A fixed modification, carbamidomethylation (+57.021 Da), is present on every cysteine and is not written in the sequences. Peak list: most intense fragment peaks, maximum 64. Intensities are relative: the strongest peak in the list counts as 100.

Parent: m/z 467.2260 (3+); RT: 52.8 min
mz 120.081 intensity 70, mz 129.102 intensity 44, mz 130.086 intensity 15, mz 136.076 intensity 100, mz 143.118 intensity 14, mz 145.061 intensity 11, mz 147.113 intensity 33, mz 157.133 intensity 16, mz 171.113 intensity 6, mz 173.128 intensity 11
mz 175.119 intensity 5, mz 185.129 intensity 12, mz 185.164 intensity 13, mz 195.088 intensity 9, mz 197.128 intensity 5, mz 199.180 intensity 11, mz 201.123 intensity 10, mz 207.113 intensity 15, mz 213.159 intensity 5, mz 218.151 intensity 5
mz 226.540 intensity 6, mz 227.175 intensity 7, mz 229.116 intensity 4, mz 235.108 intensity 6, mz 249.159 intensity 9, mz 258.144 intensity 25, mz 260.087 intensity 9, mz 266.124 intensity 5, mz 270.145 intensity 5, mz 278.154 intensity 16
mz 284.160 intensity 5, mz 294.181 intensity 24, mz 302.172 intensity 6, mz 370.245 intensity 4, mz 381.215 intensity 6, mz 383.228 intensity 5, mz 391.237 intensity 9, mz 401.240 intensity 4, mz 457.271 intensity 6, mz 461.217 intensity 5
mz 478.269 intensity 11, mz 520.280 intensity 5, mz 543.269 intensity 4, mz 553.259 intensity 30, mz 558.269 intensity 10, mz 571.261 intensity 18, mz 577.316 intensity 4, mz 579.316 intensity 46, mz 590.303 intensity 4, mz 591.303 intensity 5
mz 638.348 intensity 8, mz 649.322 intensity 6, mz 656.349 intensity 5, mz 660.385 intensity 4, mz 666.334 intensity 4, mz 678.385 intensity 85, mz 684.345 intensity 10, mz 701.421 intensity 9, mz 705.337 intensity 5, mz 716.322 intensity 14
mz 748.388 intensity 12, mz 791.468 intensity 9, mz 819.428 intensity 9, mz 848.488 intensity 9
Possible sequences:
- GHATFGLYSGDFK (confidence 0.99)
PTMs: none
Formula: C65H90N16O19
Precursor mass error: -0.5 ppm
Intensity explained: 44%
Bonds covered: 7 of 12
Source protein: UDP-N-acetylmuramate--L-alanine ligase (Ferpe_1897, H9UEK3)
Order not shown by the fragments: G1-H2, T4-G6, S9-D11
Peak identities:
m/z 120.081: immonium F
m/z 129.102: y1-H2O
m/z 130.086: y1-NH3
m/z 136.076: immonium Y
m/z 147.113: y1
m/z 195.088: b2
m/z 260.087: int SGD
m/z 266.124: b3
m/z 294.181: y2
m/z 543.269: a6
m/z 553.259: y5
m/z 571.261: b6
m/z 656.349: a7
m/z 666.334: b7-H2O
m/z 684.345: b7
m/z 716.322: y6
Likely co-fragmented peptide: LAVEMLEK [z=2] - b2 185.129, y4 520.280, y5 649.322, y6 748.388, y7 819.428

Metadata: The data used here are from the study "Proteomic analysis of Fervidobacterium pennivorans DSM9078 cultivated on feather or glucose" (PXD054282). In terms of species, the sample is from Fervidobacterium pennivorans DSM 9078. The sample: strain: DSM 9078; genome: CP003260. Proteins were proteolysed with trypsin. Acquisition was done on Orbitrap Exploris 480.